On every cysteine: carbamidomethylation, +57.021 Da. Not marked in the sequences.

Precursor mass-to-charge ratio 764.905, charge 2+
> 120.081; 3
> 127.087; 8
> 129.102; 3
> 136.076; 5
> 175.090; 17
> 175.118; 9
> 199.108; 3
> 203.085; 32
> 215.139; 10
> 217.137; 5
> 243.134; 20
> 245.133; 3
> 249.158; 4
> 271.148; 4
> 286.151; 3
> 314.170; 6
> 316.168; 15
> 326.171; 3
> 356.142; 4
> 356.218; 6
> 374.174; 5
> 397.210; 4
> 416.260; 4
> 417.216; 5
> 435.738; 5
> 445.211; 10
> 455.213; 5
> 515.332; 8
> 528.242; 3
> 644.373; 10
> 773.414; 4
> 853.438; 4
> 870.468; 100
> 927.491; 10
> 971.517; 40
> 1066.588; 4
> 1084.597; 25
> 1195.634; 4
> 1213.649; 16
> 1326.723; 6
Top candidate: AMLELTPEEVIQR (confidence 99%)
Theoretical neutral mass: 1527.7967 Da | Matched intensity: 88% | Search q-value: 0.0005 | Protein's organism: Mus musculus | Residues whose order the peaks leave open: A1-M2, I11-Q12
Explained peaks:
| m/z | ion |
|---|---|
| 175.090 | a2 |
| 175.118 | y1 |
| 199.108 | internal-TP |
| 203.085 | b2 |
| 215.139 | internal-LT |
| 217.137 | internal-ML-CO |
| 243.134 | internal-LE |
| 245.133 | internal-ML |
| 286.151 | y2-NH3 |
| 316.168 | b3 |
| 356.142 | internal-PEE |
| 356.218 | internal-LEL |
| 374.174 | internal-MLE |
| 416.260 | y3 |
| 417.216 | a4 |
| 435.738 | y7++ |
| 445.211 | b4 |
| 455.213 | internal-PEEV |
| 515.332 | y4 |
| 644.373 | y5 |
| 773.414 | y6 |
| 853.438 | y7-NH3 |
| 870.468 | y7 |
| 971.517 | y8 |
| 1066.588 | y9-H2O |
| 1084.597 | y9 |
| 1195.634 | y10-H2O |
| 1213.649 | y10 |
| 1326.723 | y11 |

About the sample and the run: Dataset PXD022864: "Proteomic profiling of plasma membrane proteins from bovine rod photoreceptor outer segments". Species in the dataset: Bos taurus and Mus musculus. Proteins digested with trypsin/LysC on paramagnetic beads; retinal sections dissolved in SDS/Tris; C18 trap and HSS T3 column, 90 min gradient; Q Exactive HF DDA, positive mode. Conditions of this sample: material: retina serial section; section number: 3. Digestion enzyme: trypsin. Mass spectrometer: Q Exactive HF. Fragmentation method: HCD.